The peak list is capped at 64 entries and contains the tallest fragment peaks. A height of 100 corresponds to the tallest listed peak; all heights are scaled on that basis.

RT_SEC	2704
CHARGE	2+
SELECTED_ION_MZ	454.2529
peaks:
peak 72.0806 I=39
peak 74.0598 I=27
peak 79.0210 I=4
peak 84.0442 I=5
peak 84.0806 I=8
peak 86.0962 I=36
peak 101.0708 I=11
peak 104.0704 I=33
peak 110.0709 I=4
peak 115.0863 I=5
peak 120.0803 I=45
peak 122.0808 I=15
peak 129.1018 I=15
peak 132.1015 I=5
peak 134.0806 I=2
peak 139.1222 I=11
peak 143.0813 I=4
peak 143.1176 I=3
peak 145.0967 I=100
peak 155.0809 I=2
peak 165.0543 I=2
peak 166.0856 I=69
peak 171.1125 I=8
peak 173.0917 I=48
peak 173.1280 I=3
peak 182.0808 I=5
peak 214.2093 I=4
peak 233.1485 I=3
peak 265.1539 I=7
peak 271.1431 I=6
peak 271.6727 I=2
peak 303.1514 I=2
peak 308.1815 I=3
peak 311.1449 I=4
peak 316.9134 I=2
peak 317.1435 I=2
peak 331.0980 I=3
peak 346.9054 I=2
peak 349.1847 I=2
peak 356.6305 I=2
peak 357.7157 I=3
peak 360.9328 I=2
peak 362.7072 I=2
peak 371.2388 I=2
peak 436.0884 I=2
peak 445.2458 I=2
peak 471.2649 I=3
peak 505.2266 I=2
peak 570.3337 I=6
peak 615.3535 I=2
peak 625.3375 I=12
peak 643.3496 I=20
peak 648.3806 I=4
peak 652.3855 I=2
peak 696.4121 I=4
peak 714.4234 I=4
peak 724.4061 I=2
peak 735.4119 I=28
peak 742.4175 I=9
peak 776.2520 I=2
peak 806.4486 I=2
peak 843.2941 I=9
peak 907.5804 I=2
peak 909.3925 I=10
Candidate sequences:
1) TASGRVAVF (0.99)
Formula: C40H66N12O12 | Theoretical neutral mass: 906.4923 Da | Intensity explained: 64% | Bonds covered: 6 of 8 | Protein: Tectonin beta-propeller repeat-containing protein 2 (TECPR2, O15040) | Residues: 96-104 | Observed mass: 906.491 Da
Interpreted peaks: y1+ 166.0856 | y2+ 265.1539 | y6+ 648.3806 | y7+ 735.4119 | y8+ 806.4486 | b2+ 173.0917 | b4+ 317.1435 | b7+ 643.3496 | b8+ 742.4175 | b2-H2O+ 155.0809 | b7-H2O+ 625.3375 | b8-H2O+ 724.4061 | b8-H2O++ 362.7072 | a1+ 74.0598 | a2+ 145.0967 | a7+ 615.3535 | a8+ 714.4234 | parent-H2O++ 445.2458 | int. VA-CO 143.1176 | int. VA 171.1125 | imm V 72.0806 | imm F 120.0803

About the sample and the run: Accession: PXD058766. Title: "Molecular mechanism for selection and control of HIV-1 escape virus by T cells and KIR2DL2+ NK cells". Organisms in this study: Homo sapiens and Human immunodeficiency virus 1. Sample conditions: strain: CD4.221-C*12:02; material: B lymphoblastoid cells; treatment: HIV-1 NL4-3 infection; genotype: virus wild type; time: 3 days post infection; extract: HLA class I peptides (W6/32 immunoprecipitation); fraction: even fraction pool. The workflow contained no protease digestion step. Instrument: Q Exactive HF.